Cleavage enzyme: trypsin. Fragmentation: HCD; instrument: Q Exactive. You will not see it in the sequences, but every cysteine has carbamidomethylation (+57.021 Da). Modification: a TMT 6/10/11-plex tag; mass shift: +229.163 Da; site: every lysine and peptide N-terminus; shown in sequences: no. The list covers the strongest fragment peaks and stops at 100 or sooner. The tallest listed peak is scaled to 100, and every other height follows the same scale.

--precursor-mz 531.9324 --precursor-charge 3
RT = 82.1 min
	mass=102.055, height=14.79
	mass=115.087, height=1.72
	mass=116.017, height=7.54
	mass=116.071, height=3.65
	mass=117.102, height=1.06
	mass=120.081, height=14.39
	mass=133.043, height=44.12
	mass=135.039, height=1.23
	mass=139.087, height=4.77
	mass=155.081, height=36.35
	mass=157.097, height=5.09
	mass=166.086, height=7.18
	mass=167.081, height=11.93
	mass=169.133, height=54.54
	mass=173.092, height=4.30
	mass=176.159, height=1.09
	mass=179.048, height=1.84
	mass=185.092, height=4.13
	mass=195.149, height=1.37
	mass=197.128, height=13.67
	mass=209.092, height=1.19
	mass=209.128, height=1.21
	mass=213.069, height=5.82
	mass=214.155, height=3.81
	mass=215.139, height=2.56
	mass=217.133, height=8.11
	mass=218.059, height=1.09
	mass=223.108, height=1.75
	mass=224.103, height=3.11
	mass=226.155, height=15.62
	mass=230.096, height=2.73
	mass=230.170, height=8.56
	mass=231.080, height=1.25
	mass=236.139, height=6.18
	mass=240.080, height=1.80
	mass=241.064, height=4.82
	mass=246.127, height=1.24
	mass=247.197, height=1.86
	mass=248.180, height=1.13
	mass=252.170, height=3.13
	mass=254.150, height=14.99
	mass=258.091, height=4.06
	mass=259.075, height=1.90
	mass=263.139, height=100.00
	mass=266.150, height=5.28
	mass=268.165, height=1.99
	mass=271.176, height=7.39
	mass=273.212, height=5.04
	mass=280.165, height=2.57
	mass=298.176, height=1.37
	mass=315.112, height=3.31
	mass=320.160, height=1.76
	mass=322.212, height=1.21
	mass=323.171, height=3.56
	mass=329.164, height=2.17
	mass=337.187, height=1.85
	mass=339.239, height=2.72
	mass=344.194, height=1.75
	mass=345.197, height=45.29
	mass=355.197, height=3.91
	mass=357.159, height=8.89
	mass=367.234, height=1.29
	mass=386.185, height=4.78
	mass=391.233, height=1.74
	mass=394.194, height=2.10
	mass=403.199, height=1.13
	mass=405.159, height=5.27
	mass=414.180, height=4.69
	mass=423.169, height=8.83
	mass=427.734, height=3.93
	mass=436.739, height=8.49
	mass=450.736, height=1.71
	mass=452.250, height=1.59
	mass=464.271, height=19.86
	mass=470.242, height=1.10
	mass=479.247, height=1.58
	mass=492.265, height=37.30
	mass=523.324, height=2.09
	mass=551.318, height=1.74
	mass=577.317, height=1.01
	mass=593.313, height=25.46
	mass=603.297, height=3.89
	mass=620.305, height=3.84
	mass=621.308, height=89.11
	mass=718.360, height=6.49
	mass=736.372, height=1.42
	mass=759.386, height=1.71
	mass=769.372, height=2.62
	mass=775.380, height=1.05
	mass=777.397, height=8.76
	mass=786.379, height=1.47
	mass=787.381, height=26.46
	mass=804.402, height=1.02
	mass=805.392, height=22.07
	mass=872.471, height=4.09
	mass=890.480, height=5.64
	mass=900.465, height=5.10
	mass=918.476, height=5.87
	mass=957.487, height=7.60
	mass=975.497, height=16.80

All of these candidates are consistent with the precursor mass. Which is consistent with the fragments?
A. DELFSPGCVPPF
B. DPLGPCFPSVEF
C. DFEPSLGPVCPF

Which one? C, DFEPSLGPVCPF. Matched b and y ions stand at 5 for A, 3 for B and 10 for C.

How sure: 0.99
Ion assignments: 263.139: y2, 621.308: b3, 169.133: internal PV-CO, 345.197: b1, 133.043: C(cam) immonium, 492.265: b2, 155.081: internal GP, 787.381: b5-H2O, 593.313: a3, 805.392: b5, 464.271: a2, 975.497: b7, 254.150: internal GPV, 102.055: E immonium, 120.081: F immonium, 197.128: internal PV, 167.081: internal PS-H2O, 357.159: internal PVC, 423.169: y3, 777.397: a5, 230.170: tag ion, 957.487: b7-H2O, 166.086: y1, 718.360: b4, 918.476: b6, 890.480: a6, 405.159: y3-H2O, 900.465: b6-H2O, 157.097: internal PS-CO, 414.180: internal GPVC, 185.092: internal PS, 258.091: internal CP, 355.197: internal PSLG, 603.297: b3-H2O, 230.096: internal CP-CO, 280.165: internal PSL-H2O, 268.165: internal LGP, 551.318: internal PSLGPV, 452.250: internal PSLGP, 298.176: internal PSL, 367.234: internal LGPV